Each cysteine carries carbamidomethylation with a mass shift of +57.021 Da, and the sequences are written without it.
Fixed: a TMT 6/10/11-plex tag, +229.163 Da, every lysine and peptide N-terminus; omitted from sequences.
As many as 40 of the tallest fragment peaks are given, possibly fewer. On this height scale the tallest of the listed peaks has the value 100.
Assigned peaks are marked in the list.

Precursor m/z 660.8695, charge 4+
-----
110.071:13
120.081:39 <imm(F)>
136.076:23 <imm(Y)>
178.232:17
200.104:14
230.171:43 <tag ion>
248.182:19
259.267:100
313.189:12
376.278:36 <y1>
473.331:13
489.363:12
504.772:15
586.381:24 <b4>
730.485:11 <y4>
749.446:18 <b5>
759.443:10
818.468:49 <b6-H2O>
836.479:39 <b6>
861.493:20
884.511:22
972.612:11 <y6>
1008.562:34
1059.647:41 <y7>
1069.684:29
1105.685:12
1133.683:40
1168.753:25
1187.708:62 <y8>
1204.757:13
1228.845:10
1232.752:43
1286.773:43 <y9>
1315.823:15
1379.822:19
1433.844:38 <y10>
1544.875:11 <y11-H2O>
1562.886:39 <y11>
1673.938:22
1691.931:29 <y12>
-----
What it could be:
  VVGTYSIEEFVQSLETPRK (99%)
Modified residues: only the fixed ones | Molecular formula: C114[13C]8H196N26[15N]2O36 | Share of listed intensity explained: 51% | Bonds covered: 12 of 18 | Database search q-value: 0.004 | Source protein: 6-phosphogluconate dehydrogenase, NADP(+)-dependent, decarboxylating (gndA, P80859) | Residues: 51-69 | Organism: Bacillus subtilis | Precursor neutral mass: 2639.449 Da | Cleavage: one end was not made by the enzyme

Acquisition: This one is from Bacillus subtilis PY79. Proteins were proteolysed with trypsin. Acquisition was done on Orbitrap Fusion.